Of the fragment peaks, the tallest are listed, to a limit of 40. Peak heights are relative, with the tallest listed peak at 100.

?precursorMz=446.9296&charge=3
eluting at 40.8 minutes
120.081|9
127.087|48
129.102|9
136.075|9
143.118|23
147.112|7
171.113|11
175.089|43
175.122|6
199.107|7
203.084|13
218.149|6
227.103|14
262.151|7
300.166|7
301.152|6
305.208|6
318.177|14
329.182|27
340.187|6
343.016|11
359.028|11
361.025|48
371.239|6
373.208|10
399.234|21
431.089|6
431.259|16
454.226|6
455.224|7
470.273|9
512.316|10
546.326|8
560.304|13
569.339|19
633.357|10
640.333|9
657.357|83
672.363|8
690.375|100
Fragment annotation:
| m/z | ion |
|---|---|
| 129.10 | y1-H2O |
| 143.12 | a2 |
| 147.11 | y1 |
| 171.11 | b2 |
| 300.17 | y3-H2O |
| 301.15 | y3-NH3 |
| 318.18 | y3 |
| 329.18 | y6++ |
| 340.19 | int IPE |
| 399.23 | int VGK[GG] |
| 431.26 | y4 |
| 454.23 | int PELN |
| 470.27 | b4 |
| 512.32 | int GK[GG]VI |
| 560.30 | y5 |
| 569.34 | b5 |
| 640.33 | y6-NH3 |
| 657.36 | y6 |
Ranked matches: {"AVGK[GG]VIPELNGK": "almost certain"}
PTMs: a diglycine remnant of ubiquitin on K4
Molecular formula: C59H103N17O18
Theoretical neutral mass: 1337.7667 Da
Precursor error: +0.2 ppm
Cleavages seen: 8 of 11
Observed mass: 1337.767 Da
Order taken from the database: A1-V2, G3-K4, N10-G11

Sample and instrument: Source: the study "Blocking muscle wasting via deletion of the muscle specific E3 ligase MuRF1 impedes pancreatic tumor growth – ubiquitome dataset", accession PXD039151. The sample was obtained from Mus musculus. Experimental condition: material: tibialis anterior muscle (pooled); extract: diGly (K-ε-GG) ubiquitin remnant peptide enrichment. Protease for the digest: trypsin. For these measurements the instrument was Orbitrap Fusion Lumos and fragmentation was done by HCD.